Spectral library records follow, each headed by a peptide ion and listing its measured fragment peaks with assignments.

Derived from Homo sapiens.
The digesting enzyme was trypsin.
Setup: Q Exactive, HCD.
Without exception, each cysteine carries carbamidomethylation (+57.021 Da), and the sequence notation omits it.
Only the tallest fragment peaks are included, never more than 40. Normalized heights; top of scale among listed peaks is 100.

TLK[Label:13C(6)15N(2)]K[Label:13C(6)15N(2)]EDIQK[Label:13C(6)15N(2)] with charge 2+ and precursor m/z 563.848
<101.071, 12> [Imm-Q]
<129.102, 5>
<137.104, 15>
<137.116, 100> [y1-H2O]
<143.118, 4>
<155.127, 23> [y1]
<187.144, 84> [a2]
<215.139, 12> [b2]
<242.150, 5> [int IQ]
<248.149, 6>
<250.201, 4> [int LK[Label:13C(6)15N(2)]]
<265.176, 7> [y2-H2O]
<266.158, 14> [y2-NH3]
<273.226, 6> [int K[Label:13C(6)15N(2)]K[Label:13C(6)15N(2)]]
<275.996, 5>
<283.185, 6> [y2]
<292.029, 24>
<294.029, 20>
<312.017, 7>
<396.270, 9> [y3]
<447.771, 9> [y7-H2O²⁺]
<456.781, 21> [y7²⁺]
<499.266, 4>
<511.296, 5> [y4]
<513.324, 6> [y8²⁺]
<517.293, 5> [int K[Label:13C(6)15N(2)]K[Label:13C(6)15N(2)]ED]
<554.840, 4> [precursor-H2O²⁺]
<612.357, 4>
<622.329, 6> [y5-H2O]
<630.378, 8>
<640.340, 13> [y5]
<713.409, 4> [b6-H2O]
<731.423, 10> [b6]
<741.406, 5>
<758.437, 8> [y6-H2O]
<759.421, 6> [y6-NH3]
<776.447, 26> [y6]
<844.504, 5> [b7]
<876.500, 4>
<912.558, 27> [y7]
P(correct): 99%